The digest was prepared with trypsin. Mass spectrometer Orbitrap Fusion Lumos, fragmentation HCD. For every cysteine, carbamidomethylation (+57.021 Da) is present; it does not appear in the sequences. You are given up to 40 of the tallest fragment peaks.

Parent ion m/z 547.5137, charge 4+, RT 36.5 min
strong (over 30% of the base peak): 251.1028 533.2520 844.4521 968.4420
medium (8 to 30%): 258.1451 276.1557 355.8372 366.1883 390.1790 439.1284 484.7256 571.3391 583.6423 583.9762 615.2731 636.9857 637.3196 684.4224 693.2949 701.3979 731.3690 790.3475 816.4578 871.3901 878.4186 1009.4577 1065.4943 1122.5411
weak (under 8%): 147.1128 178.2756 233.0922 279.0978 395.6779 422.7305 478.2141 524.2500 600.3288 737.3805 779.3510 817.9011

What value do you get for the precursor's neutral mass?
2186.026 Da, obtained as 4 × (m/z − 1.00728).

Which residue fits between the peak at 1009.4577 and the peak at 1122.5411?
The separation is 113.0834, consistent with leucine or isoleucine (L/I) at residue mass 113.0841.

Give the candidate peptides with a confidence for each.
- DYCIARVMLPPGAQHSDEK - confident, 99%

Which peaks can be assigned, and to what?
147.1128 = y(1)+, 251.1028 = a(2)+, 258.1451 = y(2)-H2O+, 276.1557 = y(2)+, 279.0978 = b(2)+, 355.8372 = y(10)+++, 390.1790 = b(6)++, 439.1284 = b(3)+, 478.2141 = y(4)+, 484.7256 = y(9)++, 524.2500 = y(10)-H2O++, 533.2520 = y(10)++, 583.6423 = y(16)+++, 583.9762 = y(16)+++ 13C, 615.2731 = y(5)+, 636.9857 = y(17)+++, 637.3196 = y(17)+++ 13C, 779.3510 = b(6)+, 871.3901 = y(8)+, 878.4186 = b(7)+, 968.4420 = y(9)+, 1009.4577 = b(8)+, 1065.4943 = y(10)+, 1122.5411 = b(9)+

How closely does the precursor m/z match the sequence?
The calculated m/z comes out at 547.5135, for an error of +0.4 ppm.